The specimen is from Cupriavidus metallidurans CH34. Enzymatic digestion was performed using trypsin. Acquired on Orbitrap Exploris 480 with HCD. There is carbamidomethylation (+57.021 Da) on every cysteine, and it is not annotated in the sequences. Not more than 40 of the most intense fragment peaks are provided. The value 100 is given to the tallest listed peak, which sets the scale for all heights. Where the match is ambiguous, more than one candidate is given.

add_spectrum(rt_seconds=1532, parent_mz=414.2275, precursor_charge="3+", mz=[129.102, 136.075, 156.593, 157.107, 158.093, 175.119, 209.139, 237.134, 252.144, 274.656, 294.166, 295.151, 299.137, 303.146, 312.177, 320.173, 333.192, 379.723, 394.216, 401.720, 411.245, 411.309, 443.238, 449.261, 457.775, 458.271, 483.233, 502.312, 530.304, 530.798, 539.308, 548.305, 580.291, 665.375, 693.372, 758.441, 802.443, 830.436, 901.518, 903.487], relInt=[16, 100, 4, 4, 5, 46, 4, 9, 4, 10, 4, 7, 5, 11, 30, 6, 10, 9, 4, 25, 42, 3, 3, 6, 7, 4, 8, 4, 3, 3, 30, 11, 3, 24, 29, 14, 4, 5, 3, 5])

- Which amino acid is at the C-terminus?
  R, arginine.

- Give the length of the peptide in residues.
  Number of residues: 9.

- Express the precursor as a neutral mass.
  It is 1239.661 Da, since (m/z − 1.00728) × 3 gives that value.

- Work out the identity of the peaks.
  m/z 175.119: y1
m/z 312.177: y2
m/z 156.593: y2^2+
m/z 411.245: y3
m/z 548.305: y4
m/z 274.656: y4^2+
m/z 758.441: y6
m/z 379.723: y6^2+
m/z 457.775: y7^2+
m/z 539.308: y8^2+
m/z 483.233: b3
m/z 580.291: b4
m/z 693.372: b5
m/z 830.436: b6
m/z 157.107: y1-18
m/z 158.093: y1-17
m/z 294.166: y2-18
m/z 295.151: y2-17
m/z 394.216: y3-17
m/z 449.261: y7-17^2+
m/z 530.798: y8-17^2+
m/z 299.137: a2
m/z 665.375: a5
m/z 209.139: internal-HV-28
m/z 237.134: internal-HV
m/z 320.173: internal-YR
m/z 530.304: internal-YRPL
m/z 136.075: imm Y

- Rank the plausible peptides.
  YYRPLHVHR (99%)